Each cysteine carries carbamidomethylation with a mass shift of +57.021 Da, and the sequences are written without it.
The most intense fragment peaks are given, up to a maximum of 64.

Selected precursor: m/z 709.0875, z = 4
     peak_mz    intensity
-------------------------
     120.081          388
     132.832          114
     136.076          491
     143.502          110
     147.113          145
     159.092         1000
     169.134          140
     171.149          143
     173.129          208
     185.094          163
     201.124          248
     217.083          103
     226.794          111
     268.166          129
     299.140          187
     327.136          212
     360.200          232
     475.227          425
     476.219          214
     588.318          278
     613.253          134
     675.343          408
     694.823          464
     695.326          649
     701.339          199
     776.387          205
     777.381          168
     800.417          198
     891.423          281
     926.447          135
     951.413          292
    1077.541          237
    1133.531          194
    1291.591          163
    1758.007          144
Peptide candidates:
#1 AGGSSVEIVVSESGWPSAGGQDTSIDNAR 0.90
Formula: C117H185N35O47
Calculated mass: 2832.3162 Da
Bonds covered: 11 of 28
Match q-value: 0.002
Taxon: Olea europaea
Observed mass: 2832.321 Da
Matched peaks: 360.200: y3, 475.227: y4, 588.318: y5, 675.343: y6, 776.387: y7, 891.423: y8, 1133.531: y11, 1291.591: y13, 694.823: y14^2, 701.339: b8, 800.417: b9, 173.129: int. SI-28, 185.094: int. PS, 201.124: int. SI, 217.083: int. SE, 159.092: immonium W, 695.326: y14^2 isotope

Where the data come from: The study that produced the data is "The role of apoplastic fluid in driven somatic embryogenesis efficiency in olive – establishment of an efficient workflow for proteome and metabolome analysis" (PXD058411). Sample: Olea europaea subsp. europaea. Sample details: strain: cultivar Galega vulgar, embryogenic line; material: conditioned culture medium (secretome). The proteins underwent trypsin digestion. Acquisition instrument: Orbitrap Exploris 240.